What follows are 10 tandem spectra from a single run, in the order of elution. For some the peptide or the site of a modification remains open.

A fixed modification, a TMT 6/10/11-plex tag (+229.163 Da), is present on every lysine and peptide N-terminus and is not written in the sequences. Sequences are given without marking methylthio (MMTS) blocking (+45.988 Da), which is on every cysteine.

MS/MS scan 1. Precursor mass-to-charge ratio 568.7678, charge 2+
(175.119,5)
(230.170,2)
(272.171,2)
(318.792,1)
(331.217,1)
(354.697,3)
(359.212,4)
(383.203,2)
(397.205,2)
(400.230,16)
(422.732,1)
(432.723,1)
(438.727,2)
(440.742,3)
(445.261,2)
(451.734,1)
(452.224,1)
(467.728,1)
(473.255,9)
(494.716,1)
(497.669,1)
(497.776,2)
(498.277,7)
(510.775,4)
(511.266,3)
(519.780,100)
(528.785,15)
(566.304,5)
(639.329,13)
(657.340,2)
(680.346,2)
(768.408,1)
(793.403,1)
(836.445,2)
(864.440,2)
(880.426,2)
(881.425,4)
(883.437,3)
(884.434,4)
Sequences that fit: no confident match

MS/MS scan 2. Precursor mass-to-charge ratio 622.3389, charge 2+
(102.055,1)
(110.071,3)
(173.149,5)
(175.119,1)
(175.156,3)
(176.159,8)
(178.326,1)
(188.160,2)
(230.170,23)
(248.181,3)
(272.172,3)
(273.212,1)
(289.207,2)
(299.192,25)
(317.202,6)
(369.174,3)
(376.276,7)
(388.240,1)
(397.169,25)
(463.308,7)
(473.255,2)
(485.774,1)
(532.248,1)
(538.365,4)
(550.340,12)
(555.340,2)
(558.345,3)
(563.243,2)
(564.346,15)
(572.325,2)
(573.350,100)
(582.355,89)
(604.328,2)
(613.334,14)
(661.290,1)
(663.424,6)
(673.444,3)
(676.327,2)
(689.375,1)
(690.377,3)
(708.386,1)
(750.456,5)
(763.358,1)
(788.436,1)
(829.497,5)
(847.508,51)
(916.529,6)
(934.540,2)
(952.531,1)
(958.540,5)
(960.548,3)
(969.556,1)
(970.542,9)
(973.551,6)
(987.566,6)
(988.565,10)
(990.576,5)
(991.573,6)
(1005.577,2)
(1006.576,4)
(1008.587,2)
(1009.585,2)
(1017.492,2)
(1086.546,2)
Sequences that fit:
#1 S(ph)PSLSSK: fairly confident
Mass error: +0.5 ppm
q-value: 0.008
Ion assignments: 573.350: prec-H3PO4^2; 847.508: y6; 397.169: b1; 230.170: cleaved tag; 613.334: prec-H2O^2; 550.340: y3; 376.276: y1; 463.308: y2; 663.424: y4; 829.497: y6-H2O; 750.456: y5; 369.174: a1; 676.327: b4-H2O; 563.243: b3-H2O; 763.358: b5-H2O

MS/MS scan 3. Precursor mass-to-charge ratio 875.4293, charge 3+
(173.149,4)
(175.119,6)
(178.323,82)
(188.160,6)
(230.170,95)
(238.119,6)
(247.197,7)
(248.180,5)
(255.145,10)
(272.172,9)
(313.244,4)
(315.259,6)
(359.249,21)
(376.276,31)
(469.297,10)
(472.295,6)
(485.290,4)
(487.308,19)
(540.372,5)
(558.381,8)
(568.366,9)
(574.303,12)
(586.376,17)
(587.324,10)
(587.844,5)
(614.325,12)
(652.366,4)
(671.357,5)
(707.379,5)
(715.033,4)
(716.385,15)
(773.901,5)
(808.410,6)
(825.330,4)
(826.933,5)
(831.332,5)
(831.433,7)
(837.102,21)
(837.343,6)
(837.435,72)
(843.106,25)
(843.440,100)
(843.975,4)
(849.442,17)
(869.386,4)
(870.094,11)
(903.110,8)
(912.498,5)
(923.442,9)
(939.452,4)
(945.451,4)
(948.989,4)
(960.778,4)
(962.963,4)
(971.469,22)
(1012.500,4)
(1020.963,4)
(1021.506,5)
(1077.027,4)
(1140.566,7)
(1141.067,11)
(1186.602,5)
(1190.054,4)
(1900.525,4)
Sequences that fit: no peptide assigned

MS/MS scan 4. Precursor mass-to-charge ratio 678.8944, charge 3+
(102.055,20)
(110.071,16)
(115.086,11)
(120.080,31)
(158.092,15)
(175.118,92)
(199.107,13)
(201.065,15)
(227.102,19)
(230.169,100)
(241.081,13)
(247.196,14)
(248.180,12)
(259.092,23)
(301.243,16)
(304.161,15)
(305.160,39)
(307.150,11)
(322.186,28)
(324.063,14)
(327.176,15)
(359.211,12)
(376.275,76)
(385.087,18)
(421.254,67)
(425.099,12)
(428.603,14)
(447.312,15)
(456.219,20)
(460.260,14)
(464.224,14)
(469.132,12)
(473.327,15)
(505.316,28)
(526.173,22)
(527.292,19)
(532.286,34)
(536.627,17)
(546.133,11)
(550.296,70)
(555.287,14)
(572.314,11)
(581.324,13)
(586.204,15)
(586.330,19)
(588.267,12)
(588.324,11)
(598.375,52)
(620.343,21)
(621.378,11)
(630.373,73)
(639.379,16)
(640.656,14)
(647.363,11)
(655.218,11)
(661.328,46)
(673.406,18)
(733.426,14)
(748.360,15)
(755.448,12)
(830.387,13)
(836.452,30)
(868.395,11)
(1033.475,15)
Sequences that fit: no peptide assigned

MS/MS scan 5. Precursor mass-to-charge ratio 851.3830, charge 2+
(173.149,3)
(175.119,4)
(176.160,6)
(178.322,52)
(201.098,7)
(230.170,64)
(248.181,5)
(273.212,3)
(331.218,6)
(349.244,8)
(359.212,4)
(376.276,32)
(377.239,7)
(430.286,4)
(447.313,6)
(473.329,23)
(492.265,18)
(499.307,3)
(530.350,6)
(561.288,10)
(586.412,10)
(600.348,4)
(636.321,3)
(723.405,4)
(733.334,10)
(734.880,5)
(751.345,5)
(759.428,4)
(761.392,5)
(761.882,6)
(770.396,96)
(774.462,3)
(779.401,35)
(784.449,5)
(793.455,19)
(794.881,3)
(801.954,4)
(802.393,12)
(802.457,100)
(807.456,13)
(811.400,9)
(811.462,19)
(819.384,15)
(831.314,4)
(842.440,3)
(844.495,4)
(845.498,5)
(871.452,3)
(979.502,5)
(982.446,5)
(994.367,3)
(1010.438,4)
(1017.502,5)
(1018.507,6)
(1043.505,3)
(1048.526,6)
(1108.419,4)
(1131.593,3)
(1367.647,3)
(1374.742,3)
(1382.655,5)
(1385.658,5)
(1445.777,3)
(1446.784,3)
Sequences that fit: not identified

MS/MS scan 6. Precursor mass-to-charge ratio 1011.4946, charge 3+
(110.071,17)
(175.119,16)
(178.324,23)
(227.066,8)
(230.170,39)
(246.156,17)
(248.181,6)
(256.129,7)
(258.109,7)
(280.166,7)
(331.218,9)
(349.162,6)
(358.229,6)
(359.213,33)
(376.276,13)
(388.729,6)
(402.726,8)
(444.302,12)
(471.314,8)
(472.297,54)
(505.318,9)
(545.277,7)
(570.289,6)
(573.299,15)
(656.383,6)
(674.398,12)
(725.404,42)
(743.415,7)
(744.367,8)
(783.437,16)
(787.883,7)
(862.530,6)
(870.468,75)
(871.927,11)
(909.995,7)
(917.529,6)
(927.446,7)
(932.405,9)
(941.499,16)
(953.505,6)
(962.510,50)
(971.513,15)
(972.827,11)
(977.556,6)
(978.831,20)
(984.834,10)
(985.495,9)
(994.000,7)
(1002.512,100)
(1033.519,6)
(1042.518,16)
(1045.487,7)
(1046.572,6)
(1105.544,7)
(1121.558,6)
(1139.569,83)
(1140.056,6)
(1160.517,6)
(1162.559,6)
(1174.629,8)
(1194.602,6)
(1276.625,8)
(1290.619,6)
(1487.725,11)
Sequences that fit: no reliable match

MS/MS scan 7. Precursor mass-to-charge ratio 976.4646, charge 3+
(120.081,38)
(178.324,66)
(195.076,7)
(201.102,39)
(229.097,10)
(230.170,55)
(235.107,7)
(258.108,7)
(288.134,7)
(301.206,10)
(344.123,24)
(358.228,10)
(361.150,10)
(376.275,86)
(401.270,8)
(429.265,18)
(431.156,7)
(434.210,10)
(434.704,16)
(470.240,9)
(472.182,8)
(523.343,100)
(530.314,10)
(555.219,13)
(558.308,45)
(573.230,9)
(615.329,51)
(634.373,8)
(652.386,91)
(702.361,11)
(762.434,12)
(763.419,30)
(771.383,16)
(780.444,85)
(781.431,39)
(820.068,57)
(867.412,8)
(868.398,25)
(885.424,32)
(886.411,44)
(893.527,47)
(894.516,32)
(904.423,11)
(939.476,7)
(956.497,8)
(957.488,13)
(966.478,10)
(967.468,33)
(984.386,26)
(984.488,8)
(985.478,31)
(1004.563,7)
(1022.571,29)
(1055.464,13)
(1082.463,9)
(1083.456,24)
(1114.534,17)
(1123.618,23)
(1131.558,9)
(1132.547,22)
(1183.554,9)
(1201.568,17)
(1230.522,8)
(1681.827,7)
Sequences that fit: unassigned

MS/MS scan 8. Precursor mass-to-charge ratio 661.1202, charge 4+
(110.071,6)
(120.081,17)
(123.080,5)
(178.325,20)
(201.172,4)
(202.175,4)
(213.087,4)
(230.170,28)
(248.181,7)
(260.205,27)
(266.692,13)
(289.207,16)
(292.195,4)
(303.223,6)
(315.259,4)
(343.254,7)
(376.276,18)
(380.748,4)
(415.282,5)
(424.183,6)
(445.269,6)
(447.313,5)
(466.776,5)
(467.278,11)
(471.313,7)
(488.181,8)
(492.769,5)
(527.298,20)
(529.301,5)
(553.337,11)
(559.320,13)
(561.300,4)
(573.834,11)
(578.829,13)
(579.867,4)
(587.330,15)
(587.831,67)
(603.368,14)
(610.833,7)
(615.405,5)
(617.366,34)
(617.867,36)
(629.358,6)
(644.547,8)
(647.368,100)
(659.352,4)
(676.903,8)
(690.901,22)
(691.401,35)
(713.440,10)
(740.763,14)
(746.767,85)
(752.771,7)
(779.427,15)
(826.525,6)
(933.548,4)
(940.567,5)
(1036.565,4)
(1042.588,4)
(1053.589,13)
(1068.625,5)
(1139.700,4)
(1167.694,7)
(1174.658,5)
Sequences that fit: no reliable match

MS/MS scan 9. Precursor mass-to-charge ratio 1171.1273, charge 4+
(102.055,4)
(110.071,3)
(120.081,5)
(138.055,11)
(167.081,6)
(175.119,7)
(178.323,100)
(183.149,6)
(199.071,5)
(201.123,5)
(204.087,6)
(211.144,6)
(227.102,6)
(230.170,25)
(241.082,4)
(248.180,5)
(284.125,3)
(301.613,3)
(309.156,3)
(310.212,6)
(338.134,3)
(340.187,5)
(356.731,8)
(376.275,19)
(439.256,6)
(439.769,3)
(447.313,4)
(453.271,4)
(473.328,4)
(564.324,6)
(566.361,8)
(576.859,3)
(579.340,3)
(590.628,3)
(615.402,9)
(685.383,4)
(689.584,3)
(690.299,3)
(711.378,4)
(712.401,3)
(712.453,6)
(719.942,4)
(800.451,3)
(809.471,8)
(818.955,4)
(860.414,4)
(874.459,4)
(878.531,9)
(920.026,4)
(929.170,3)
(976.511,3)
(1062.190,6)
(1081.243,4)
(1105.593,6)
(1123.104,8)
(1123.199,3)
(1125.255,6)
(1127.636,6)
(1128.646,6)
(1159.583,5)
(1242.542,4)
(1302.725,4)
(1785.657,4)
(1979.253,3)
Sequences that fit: no peptide assigned

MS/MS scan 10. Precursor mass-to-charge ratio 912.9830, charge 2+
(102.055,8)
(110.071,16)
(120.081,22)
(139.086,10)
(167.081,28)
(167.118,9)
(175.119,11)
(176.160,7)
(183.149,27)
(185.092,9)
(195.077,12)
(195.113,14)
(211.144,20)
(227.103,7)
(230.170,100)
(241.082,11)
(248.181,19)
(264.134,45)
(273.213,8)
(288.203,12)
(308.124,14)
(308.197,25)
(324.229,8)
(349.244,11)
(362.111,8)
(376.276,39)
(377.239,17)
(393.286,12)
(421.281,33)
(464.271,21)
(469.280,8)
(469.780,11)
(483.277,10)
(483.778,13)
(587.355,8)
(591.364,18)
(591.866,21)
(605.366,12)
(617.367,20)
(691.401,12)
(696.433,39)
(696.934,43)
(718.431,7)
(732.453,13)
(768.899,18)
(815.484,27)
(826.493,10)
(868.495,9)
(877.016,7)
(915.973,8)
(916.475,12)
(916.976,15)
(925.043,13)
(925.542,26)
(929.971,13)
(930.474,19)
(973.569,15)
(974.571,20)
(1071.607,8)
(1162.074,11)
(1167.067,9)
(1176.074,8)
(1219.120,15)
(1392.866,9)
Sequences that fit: not identified

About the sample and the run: Sample organism: Mus musculus. Tissue proteins extracted, trypsin digested, TMT 10-plex labeled and pooled; acetyl-lysine immunoaffinity enrichment, then TiO2 phosphopeptide enrichment of flow-through; 2D nanoLC-MS/MS on Dionex UltiMate 3000 with Orbitrap Fusion Lumos, MS2 quantification. Experimental condition: strain: C57BL/6J; material: quadriceps muscle; extract: TiO2 phosphopeptide enrichment (acetyl-lysine flow-through); sex: male; mixed groups: young, aged, aged + Corylin, pooled reference. The digesting enzyme was trypsin. Mass spectrometer: Orbitrap Fusion Lumos.